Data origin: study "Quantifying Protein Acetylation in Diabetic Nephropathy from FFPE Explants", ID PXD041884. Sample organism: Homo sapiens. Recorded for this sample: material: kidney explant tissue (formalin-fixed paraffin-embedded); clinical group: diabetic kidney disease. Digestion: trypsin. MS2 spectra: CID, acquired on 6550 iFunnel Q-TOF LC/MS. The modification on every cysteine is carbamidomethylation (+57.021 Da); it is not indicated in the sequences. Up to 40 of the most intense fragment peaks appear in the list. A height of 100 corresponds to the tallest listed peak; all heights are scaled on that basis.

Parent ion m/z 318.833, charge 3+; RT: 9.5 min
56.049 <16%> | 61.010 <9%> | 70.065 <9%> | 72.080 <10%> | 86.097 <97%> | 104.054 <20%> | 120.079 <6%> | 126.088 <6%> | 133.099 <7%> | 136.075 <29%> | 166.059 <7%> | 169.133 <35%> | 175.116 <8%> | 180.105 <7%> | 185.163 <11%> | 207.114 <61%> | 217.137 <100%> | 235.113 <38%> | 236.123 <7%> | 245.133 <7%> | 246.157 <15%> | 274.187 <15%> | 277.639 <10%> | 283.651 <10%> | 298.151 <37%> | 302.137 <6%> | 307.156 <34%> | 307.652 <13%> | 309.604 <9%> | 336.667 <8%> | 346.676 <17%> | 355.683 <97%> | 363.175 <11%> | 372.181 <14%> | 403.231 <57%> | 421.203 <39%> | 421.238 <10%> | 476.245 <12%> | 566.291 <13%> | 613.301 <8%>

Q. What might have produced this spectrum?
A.
#1 IMPHTEAR, probability 0.99

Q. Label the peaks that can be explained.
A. y1 (175.116), y2 (246.157), y4 (476.245), y5 (613.301), y5++ (307.156), y6++ (355.683), y7++ (421.203), b2 (245.133), y5-H2O++ (298.151), y6-H2O++ (346.676), a2 (217.137), int TEA (302.137), P immonium (70.065), L/I immonium (86.097), M immonium (104.054)

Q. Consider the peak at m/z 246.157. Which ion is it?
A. The ion observed at m/z 246.157 is y2. It represents the last 2 residues (AR), charge 1+.

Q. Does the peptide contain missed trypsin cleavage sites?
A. No, none.

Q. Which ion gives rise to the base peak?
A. m/z 217.137 is labelled a2, which refers to the first 2 residues (IM), charge 1+, minus CO.

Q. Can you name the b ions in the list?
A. b2.